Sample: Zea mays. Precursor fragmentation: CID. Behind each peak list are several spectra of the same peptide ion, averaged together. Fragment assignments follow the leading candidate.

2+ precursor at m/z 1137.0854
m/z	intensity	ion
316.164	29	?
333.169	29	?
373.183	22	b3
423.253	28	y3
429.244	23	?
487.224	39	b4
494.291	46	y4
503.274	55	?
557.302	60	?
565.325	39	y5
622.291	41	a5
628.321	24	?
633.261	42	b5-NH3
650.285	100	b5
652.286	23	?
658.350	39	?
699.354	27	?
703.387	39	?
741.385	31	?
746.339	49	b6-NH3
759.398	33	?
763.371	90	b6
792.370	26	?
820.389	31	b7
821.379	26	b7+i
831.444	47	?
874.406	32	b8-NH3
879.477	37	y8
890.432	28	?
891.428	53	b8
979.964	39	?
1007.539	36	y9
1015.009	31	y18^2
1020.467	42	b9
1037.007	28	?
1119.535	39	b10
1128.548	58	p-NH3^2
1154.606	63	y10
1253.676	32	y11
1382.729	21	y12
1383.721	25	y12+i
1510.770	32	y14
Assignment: MLQNYLGAEVFQNSLAAYIK
Assignment confidence: confident
Alternative assignments: -
Modified residues: none | Formula: C104H161N25O30S | Calculated monoisotopic mass: 2272.1562 Da | Residues the ladder does not order: M1-L2, N13-L15, Y18-K20